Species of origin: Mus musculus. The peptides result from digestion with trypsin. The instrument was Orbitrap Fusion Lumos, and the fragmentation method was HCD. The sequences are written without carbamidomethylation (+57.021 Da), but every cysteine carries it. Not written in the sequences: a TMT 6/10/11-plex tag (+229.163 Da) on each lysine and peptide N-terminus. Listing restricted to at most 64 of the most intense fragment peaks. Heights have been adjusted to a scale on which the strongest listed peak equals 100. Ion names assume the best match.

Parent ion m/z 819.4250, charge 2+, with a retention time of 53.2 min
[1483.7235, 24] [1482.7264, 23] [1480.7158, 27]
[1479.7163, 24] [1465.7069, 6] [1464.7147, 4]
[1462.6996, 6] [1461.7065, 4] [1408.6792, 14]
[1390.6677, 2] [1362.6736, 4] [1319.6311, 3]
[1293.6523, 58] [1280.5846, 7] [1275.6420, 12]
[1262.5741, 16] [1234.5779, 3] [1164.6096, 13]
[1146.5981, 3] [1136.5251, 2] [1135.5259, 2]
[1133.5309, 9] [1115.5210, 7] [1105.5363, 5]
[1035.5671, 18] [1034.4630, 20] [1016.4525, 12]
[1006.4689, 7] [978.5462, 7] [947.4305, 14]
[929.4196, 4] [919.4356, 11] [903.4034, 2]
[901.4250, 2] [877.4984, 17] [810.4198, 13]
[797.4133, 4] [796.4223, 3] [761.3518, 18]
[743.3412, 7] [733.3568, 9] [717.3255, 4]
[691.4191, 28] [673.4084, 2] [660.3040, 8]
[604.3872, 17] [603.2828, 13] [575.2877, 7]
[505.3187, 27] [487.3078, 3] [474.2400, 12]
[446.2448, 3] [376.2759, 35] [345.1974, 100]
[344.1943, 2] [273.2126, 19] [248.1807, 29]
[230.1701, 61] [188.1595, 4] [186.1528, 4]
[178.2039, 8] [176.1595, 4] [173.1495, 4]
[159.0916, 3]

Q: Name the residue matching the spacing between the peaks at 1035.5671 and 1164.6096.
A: It works out to 129.0425, which fits glutamate (E) (residue mass 129.0426).

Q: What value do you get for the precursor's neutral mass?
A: The value is 1636.835 Da, the product of (m/z − 1.00728) and 2.

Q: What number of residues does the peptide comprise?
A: 10 residues.

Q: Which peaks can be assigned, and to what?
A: b1 at 345.1974; cleaved tag at 230.1701; y9 at 1293.6523; y1 at 376.2759; y4 at 691.4191; y2 at 505.3187; b7 at 1034.4630; y7 at 1035.5671; b5 at 761.3518; y5 at 877.4984; y3 at 604.3872; b9 at 1262.5741; b6 at 947.4305; y8 at 1164.6096; prec-H2O^2+ at 810.4198; b3 at 603.2828; b2 at 474.2400; b7-H2O at 1016.4525; y9-H2O at 1275.6420; a6 at 919.4356; b8 at 1133.5309; a5 at 733.3568; b4 at 660.3040; b5-H2O at 743.3412; y6 at 978.5462; a3 at 575.2877; b8-H2O at 1115.5210; a7 at 1006.4689; a8 at 1105.5363; b6-H2O at 929.4196; y8-H2O at 1146.5981; immonium W at 159.0916; a9 at 1234.5779; y2-H2O at 487.3078; a2 at 446.2448; y4-H2O at 673.4084

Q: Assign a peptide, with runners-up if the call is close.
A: N(deam)EEGTWSVEK
Match confidence: secure, 99%

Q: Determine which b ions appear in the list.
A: b1, b2, b3, b4, b5, b6, b7, b8 and b9.

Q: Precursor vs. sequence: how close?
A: Referenced to the computed m/z of 819.4248, the error is +0.3 ppm.